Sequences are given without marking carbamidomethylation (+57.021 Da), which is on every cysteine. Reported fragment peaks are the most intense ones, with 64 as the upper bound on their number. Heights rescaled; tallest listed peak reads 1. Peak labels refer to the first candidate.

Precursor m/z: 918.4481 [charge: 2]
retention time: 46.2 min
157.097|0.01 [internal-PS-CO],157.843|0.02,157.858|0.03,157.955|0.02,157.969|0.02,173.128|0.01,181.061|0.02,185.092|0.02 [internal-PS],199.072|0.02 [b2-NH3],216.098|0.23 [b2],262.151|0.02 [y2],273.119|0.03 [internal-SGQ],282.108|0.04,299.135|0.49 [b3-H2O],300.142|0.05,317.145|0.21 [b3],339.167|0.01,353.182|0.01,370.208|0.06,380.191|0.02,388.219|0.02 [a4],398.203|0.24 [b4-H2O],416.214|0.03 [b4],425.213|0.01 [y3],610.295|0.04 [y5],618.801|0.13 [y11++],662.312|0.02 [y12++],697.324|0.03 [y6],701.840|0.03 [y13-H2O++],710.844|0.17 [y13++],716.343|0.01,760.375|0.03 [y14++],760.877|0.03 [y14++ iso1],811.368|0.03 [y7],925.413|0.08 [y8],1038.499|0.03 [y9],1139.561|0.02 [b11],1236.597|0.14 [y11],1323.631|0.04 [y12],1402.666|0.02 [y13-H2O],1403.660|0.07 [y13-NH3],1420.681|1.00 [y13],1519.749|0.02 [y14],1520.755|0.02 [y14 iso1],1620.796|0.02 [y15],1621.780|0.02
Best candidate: SQTVPSPTINNSGQYSR, secure
Backbone bonds with an ion: 12 of 16
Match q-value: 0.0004
Protein: Chromodomain-helicase-DNA-binding protein 7 (CHD7, Q9P2D1)
Protein positions: 296-312
Order taken from the database: S1-Q2, P7-T8, G13-Q14, S16-R17

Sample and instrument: Taxonomy: Homo sapiens. Peptides were generated by digestion with trypsin. Fragmentation mode: HCD.